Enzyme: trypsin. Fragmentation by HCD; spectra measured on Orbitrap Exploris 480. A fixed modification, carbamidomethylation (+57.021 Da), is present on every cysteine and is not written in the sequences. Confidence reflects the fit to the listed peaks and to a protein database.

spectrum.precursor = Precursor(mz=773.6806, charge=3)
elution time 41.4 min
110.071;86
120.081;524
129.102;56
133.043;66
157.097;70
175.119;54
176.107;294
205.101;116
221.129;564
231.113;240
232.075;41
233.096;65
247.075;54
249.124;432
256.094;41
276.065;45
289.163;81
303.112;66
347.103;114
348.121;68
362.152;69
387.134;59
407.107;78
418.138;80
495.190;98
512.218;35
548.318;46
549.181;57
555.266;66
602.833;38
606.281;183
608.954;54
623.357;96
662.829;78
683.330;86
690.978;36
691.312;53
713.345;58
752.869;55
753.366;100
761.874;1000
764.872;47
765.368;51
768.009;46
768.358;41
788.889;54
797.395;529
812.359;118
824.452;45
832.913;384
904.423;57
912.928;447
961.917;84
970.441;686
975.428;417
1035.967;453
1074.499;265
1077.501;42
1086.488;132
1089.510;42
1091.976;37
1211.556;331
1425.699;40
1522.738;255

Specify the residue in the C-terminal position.
Arginine, R.

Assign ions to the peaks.
175.12  y1
289.16  y2
555.27  y4
683.33  y5
812.36  y6
975.43  y7
1074.50  y8
1211.56  y9
606.28  y9++
662.83  y10++
1425.70  y11
713.35  y11++
1522.74  y12
761.87  y12++
797.40  y13++
832.91  y14++
912.93  y15++
970.44  y16++
1035.97  y17++
690.98  y17+++
1086.49  y18++
249.12  b2
495.19  b4
752.87  y12-H2O++
753.37  y12-NH3++
788.89  y13-NH3++
904.42  y15-NH3++
961.92  y16-NH3++
231.11  b2-H2O
362.15  b3-H2O
221.13  a2
768.01  p-NH3+++
205.10  TM-CO internal
232.08  CA internal
233.10  TM internal
247.08  MD internal
276.07  DC internal
303.11  CAA internal
347.10  DCA internal
348.12  TMD internal
407.11  MDC internal
418.14  DCAA internal
548.32  PTIHV internal
110.07  imm H
120.08  imm F
133.04  imm C(cam)
691.31  y17+++ isotope

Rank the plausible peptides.
FTMDCAAPTIHVYEQHENR (confidence 0.99)